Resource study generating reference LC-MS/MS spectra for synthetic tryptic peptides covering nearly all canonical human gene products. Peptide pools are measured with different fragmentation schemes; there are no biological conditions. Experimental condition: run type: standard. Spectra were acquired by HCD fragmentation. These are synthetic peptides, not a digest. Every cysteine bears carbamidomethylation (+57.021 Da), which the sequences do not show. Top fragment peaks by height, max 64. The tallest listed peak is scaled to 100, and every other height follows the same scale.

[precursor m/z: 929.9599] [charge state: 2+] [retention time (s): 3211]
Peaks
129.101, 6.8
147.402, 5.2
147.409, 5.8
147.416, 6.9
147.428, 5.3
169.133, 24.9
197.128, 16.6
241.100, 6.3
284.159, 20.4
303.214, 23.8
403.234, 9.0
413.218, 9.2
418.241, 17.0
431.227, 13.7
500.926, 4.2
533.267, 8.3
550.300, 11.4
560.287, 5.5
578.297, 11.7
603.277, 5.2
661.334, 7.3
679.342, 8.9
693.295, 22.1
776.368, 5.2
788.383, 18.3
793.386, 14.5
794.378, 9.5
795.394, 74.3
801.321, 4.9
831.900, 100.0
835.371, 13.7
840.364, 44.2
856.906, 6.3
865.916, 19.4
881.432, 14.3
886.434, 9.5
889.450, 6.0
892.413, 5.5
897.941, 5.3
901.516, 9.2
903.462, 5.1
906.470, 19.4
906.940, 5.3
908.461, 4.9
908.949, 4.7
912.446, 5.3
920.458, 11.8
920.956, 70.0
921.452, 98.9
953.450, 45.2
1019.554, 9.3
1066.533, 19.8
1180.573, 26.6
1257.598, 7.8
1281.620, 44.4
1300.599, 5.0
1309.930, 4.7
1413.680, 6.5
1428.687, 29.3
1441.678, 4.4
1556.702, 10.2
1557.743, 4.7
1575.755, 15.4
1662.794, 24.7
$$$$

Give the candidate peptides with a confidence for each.
PVSFFTNLLFCDDRK
Match confidence: 0.99

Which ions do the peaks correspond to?
y13++ (831.900), precursor-NH3++ (921.452), precursor-H2O++ (920.956), y7 (953.450), y10 (1281.620), y6 (840.364), y11 (1428.687), y9 (1180.573), a2 (169.133), y13 (1662.794), y2 (303.214), y5 (693.295), b3 (284.159), y8 (1066.533), b8 (906.470), y12++ (788.383), y3 (418.241), b2 (197.128), y12 (1575.755), b7 (793.386), y14++ (881.432), b4 (431.227), b5 (578.297), a5 (550.300), b13 (1556.702), b9 (1019.554), b4-H2O (413.218), a4 (403.234), b6 (679.342), y4 (533.267), b6-H2O (661.334), y1-H2O (129.101), a12 (1413.680), b14++ (856.906), b8-NH3 (889.450), b5-H2O (560.287), y12-H2O (1557.743), b12 (1441.678)

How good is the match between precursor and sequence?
-1.7 ppm, based on a calculated m/z of 929.9615.

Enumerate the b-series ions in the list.
b2, b3, b4, b5, b6, b7, b8, b9, b12, b13 and b14.

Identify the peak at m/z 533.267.
The peak at m/z 533.267 is y4: the last 4 residues (DDRK), charge 1+.